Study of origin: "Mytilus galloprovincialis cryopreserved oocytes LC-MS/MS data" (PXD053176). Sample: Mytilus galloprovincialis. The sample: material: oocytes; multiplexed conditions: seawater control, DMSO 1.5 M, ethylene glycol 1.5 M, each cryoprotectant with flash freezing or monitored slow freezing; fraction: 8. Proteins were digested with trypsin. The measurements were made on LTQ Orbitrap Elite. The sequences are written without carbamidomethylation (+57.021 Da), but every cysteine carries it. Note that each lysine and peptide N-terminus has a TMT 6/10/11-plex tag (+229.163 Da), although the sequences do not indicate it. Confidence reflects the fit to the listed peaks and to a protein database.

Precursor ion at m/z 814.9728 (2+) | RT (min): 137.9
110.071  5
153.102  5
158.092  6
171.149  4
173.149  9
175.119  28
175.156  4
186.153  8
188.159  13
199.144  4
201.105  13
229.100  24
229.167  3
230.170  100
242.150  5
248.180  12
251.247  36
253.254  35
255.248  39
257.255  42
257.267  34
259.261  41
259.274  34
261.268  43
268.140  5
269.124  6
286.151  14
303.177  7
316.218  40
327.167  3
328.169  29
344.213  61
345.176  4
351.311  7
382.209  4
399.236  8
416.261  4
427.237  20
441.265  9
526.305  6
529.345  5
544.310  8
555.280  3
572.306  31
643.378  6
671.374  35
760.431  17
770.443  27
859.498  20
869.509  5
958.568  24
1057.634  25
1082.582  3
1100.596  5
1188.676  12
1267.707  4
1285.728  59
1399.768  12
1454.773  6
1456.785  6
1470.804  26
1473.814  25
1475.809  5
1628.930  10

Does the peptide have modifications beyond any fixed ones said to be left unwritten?
No, none.

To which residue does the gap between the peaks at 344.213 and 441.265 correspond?
The step is 97.052; proline (P) has residue mass 97.053 and matches it.

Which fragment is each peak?
y1-NH3 (158.092); VV-CO internal (171.149); y1 (175.119); VV internal (199.144); PM-CO internal (201.105); PM internal (229.100); whole tag (230.170); LQ internal (242.150); y2-NH3 (286.151); y2 (303.177); a1 (316.218); PMV internal (328.169); b1 (344.213); GSSI internal (345.176); y3-NH3 (399.236); y3 (416.261); PMVV internal (427.237); b2 (441.265); PMVVV internal (526.305); y4 (529.345); a3 (544.310); b3-NH3 (555.280); b3 (572.306); a4 (643.378); b4 (671.374); y7 (760.431); b5 (770.443); y8 (859.498); b6 (869.509); y9 (958.568); y10 (1057.634); b9-H2O (1082.582); b9 (1100.596); y11 (1188.676); y12-H2O (1267.707); y12 (1285.728); p (1628.930)

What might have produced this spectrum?
NPMVVVGSSILQR [99%]